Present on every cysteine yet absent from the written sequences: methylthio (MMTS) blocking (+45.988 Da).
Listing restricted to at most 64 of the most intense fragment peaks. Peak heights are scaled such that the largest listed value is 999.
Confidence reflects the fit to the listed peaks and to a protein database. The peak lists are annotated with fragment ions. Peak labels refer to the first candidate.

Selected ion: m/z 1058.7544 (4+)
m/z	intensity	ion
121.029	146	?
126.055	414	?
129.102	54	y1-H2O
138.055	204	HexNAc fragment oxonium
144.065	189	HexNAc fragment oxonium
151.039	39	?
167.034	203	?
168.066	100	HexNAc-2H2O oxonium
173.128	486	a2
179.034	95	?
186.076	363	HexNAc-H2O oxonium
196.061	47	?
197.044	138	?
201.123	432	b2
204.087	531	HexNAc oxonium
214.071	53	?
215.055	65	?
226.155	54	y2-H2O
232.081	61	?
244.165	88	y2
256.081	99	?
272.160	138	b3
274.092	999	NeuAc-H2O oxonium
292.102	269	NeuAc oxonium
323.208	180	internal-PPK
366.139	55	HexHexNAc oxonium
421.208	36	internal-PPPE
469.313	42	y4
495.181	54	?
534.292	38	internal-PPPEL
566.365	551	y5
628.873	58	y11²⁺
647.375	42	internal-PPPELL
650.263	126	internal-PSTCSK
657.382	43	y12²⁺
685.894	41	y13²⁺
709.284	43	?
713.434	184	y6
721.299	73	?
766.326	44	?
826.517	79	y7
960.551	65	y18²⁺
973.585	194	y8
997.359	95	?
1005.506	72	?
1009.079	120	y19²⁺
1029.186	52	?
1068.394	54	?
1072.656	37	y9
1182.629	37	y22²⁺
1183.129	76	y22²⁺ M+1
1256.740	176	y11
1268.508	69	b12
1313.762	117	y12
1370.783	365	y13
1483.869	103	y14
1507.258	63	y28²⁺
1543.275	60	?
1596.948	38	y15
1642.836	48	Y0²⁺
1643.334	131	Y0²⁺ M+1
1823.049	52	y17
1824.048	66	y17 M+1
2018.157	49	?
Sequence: TVAPSTCSKPTCPPPELLGGPSVFIFPPKPK with O-linked sugar of composition HexNAc1Hex1NeuAc2 (+947.323 Da); the site is not settled
Match confidence: strong
Neutral mass: 4230.988 Da

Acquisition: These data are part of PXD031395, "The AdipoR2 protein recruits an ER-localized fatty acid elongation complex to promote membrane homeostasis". The study's record names Caenorhabditis elegans and Homo sapiens. Sample details: strain: HEK293; material: cells; genotype: HA::AdipoR2 stable expression; extract: anti-HA immunoprecipitate; method: Q Exactive HF, HCD. Protein digestion was performed with trypsin. Fragmentation was carried out by HCD.